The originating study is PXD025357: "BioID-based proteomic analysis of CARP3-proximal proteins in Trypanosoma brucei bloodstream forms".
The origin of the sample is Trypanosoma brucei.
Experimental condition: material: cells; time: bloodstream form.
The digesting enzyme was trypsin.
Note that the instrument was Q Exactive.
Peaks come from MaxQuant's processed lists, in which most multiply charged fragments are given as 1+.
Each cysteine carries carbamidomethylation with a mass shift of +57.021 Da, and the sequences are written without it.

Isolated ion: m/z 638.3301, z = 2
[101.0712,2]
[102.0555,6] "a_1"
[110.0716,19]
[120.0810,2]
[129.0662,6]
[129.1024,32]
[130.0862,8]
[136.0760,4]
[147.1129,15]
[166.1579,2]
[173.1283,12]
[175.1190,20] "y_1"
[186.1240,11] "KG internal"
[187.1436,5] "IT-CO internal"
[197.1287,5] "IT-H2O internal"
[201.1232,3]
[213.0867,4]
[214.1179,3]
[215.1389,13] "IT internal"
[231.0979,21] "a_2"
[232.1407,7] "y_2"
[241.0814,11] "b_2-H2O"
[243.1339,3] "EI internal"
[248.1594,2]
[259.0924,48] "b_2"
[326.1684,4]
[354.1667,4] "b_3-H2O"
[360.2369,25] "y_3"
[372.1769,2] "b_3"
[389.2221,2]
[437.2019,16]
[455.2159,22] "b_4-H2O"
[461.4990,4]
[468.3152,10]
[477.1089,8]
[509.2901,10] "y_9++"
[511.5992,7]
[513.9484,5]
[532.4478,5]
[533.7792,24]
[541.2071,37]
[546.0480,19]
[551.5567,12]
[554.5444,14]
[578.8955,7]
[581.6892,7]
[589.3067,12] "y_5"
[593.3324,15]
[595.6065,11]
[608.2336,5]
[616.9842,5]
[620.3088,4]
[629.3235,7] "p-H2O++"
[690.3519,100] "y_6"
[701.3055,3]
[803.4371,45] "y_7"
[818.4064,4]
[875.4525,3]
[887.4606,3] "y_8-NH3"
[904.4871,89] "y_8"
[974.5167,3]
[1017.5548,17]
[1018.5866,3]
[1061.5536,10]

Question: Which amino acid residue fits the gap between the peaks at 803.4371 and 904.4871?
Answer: The gap is 101.0500, which matches threonine (T), residue mass 101.0477.

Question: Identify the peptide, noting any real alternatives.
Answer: EEITITNDKGR
Chance of being right: 99%
Not ruled out: n/a

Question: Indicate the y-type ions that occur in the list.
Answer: y1, y2, y3, y5, y6, y7, y8 and y9.